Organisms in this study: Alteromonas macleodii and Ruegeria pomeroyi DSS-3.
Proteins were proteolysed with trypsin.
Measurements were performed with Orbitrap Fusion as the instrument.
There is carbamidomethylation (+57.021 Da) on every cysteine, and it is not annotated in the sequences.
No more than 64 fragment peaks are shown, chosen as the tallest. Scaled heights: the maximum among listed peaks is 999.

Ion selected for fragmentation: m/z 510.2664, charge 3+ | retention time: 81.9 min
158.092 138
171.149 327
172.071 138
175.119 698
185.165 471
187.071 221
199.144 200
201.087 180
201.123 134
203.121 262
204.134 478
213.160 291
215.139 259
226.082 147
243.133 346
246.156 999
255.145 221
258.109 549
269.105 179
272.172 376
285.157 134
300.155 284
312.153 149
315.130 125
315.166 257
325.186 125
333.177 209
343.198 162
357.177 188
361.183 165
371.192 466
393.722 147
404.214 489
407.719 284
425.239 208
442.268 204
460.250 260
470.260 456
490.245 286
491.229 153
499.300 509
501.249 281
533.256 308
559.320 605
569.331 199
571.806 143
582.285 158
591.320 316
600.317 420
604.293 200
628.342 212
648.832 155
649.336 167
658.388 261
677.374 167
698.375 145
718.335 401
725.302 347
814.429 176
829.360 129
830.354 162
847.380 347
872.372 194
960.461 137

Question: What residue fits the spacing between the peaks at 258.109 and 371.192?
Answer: Gap of 113.083 observed, consistent with residue mass 113.084 for leucine or isoleucine (L/I).

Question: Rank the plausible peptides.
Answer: AGELVVIENAEAEGK
Confidence: almost certain, 99%

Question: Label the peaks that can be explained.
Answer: 258.109 [b3+] | 404.214 [y4+] | 204.134 [y2+] | 371.192 [b4+] | 470.260 [b5+] | 718.335 [y7+] | 847.380 [y8+] | 533.256 [y5+] | 300.155 [int. GEL] | 315.166 [y3-H2O+] | 333.177 [y3+] | 442.268 [a5+] | 604.293 [y6+] | 569.331 [b6+] | 357.177 [int. IEN] | 830.354 [y8-NH3+] | 343.198 [a4+] | 960.461 [y9+] | 829.360 [y8-H2O+] | 315.130 [int. ENA]
Another precursor seems to contribute: MHGLGNDFVVVDAR [z=3] - 175.119 [y1+] | 246.156 [y2+] | 269.105 [b2+] | 361.183 [y3+] | 460.250 [y4+] | 559.320 [y5+] | 658.388 [y6+] | 725.302 [b7+] | 872.372 [b8+]